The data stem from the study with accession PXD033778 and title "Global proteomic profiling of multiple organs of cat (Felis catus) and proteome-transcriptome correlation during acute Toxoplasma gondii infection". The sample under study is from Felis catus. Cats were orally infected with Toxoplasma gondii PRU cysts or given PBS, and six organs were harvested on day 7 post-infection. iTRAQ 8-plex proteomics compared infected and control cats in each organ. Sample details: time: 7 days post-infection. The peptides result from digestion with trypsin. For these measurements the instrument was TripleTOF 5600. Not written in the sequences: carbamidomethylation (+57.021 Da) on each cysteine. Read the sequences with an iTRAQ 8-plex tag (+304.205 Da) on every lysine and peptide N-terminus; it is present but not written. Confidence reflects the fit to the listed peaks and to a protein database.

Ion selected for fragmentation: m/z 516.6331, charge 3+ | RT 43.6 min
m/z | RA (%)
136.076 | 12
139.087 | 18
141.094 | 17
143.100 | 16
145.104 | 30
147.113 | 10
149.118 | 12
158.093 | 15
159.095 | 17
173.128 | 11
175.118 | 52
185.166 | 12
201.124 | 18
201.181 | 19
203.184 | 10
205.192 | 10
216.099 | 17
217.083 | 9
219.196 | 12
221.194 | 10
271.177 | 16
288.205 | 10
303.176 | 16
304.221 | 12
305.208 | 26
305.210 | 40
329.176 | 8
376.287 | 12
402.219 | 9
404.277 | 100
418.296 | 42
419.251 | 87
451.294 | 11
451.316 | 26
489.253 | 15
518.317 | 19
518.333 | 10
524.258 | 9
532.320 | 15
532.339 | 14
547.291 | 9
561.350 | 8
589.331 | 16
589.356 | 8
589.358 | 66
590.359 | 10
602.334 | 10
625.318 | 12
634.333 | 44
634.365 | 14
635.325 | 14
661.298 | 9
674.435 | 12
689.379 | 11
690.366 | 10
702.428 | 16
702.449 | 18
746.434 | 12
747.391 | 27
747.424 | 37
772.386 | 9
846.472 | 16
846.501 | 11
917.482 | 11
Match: NVLDLSLQWR [90%]
Precursor mass error: +0.0 ppm; Source protein: ASPSCR1 tether for SLC2A4, UBX domain containing (ASPSCR1, A0ABI7Y162); Species: Felis catus; Stretches of unproven order: Q8-W9
Annotated peaks:
b1	419.25
y1	175.12
intact tag	305.21
b2	518.32
immonium W	159.10
y1-17	158.09
y3	489.25
b4	746.43
y5	689.38
y7	917.48
y4	602.33